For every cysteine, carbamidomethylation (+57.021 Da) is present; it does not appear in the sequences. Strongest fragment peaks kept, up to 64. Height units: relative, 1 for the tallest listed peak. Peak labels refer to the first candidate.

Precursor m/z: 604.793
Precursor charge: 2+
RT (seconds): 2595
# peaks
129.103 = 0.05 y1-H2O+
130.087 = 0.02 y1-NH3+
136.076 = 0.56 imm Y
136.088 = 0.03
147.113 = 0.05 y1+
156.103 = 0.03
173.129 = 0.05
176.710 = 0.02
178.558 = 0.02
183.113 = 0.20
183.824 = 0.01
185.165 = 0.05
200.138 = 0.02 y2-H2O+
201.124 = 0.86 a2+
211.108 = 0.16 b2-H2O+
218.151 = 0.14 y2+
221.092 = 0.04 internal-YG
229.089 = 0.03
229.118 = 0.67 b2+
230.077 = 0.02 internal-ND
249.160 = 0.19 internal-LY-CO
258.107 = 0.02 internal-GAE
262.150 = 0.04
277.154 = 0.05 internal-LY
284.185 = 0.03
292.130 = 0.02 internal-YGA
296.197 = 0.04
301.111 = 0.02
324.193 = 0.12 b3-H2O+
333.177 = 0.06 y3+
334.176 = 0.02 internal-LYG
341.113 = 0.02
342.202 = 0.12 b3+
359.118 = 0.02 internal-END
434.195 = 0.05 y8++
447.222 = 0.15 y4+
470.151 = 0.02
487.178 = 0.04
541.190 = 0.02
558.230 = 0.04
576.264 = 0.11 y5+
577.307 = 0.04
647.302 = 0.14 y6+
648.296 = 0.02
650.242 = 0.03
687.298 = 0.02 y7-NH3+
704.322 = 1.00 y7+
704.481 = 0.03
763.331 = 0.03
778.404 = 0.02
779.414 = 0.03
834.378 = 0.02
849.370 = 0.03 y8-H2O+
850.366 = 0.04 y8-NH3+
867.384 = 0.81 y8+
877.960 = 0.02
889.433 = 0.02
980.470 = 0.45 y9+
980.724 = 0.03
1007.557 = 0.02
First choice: EVLYGAENDAK [99%]
PTMs: none; Explained intensity: 85%; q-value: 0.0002; Observed mass: 1207.571 Da; Stretches of unproven order: E1-V2

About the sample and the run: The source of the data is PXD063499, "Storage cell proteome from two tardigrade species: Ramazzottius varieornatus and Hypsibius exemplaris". Organisms in this study: Ramazzottius varieornatus and Hypsibius exemplaris. Recorded for this sample: material: storage cells; treatment: starved 48 h. The protease here was trypsin. Instrument = Orbitrap Exploris 480; fragmentation = HCD.